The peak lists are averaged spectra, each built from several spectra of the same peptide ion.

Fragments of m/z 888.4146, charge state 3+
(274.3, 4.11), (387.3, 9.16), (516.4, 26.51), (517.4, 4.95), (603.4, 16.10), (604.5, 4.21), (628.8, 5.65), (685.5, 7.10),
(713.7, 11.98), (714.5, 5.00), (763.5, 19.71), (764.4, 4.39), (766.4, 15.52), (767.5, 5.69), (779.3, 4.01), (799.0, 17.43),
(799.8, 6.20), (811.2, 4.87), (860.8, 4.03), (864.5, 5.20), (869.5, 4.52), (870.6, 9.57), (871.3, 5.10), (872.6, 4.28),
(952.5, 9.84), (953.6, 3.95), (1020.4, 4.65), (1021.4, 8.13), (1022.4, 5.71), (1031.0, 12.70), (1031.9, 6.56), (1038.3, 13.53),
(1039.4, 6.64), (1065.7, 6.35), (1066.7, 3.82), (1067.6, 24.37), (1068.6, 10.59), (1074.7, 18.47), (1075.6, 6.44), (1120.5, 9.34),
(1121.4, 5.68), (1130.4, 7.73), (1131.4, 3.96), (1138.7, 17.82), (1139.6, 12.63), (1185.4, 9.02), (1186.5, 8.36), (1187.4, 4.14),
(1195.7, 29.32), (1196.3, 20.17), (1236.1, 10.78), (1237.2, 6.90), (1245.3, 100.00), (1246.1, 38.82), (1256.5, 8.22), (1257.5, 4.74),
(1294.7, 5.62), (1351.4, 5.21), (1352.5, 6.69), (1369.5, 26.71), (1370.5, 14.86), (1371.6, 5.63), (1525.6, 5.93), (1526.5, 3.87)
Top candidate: EM[Oxidation]QADGYNIFAIGVADADYSELVR
Reliability: high
Calculated monoisotopic mass: 2662.2221 Da
Cleavages seen: 14 of 23
Labelled peaks:
- y2, 274.3
- y3, 387.3
- y4, 516.4
- y4 iso1, 517.4
- y5, 603.4
- y5 iso1, 604.5
- b12++, 685.5
- b13++, 713.7
- b14++, 763.5
- y6, 766.4
- y6 iso1, 767.5
- b15++, 799.0
- b7, 811.2
- y7-NH3, 864.5
- y8, 952.5
- y8 iso1, 953.6
- b9-H2O, 1020.4
- b9-NH3, 1021.4
- b9-NH3 iso1, 1022.4
- b19++, 1031.0
- b9, 1038.3
- b9 iso1, 1039.4
- b20-H2O++, 1065.7
- y9, 1067.6
- y9 iso1, 1068.6
- b20++, 1074.7
- y10-H2O, 1120.5
- y10-H2O iso1, 1121.4
- y10, 1138.7
- y10 iso1, 1139.6
- b22++, 1195.7
- b23-H2O++, 1236.1
- b23++, 1245.3
- b11, 1256.5
- b11 iso1, 1257.5
- y12, 1294.7
- b12, 1369.5
- b12 iso1, 1370.5
- b14, 1525.6
- b14 iso1, 1526.5

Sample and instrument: Sample species: Rattus norvegicus. Fragmentation was done with CID. The fragment scans are low resolution (about ±0.5 m/z).